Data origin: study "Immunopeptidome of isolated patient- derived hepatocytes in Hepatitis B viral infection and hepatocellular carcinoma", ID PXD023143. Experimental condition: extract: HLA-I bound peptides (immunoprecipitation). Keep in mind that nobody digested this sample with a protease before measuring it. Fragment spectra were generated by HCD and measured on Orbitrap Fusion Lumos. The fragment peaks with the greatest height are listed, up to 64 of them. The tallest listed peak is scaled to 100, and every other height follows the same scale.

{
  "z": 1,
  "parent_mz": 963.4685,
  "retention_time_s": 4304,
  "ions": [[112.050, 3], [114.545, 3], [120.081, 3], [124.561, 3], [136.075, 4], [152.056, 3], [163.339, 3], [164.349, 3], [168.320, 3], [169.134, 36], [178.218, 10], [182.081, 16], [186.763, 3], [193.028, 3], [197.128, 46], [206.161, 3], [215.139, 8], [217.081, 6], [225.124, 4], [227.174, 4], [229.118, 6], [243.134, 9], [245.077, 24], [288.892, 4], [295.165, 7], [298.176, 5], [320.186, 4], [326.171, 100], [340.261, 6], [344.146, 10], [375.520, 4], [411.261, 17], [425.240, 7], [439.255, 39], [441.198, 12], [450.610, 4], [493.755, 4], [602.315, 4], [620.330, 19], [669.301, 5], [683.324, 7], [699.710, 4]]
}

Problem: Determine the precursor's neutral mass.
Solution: Taking the proton mass 1.00728 off the m/z and then multiplying by 1 gives 962.461 Da.

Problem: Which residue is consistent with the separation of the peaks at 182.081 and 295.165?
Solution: The separation is 113.084, consistent with leucine or isoleucine (L/I) at residue mass 113.084.

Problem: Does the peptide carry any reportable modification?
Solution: No, there is none to report.

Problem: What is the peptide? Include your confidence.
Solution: DEVPVELY, high, 99%

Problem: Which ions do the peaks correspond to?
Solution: 136.075 [immonium Y] | 182.081 [y1] | 217.081 [a2] | 245.077 [b2] | 295.165 [y2] | 326.171 [EVP internal] | 344.146 [b3] | 425.240 [EVPV internal] | 439.255 [PVEL internal] | 441.198 [b4] | 602.315 [y5-H2O] | 620.330 [y5]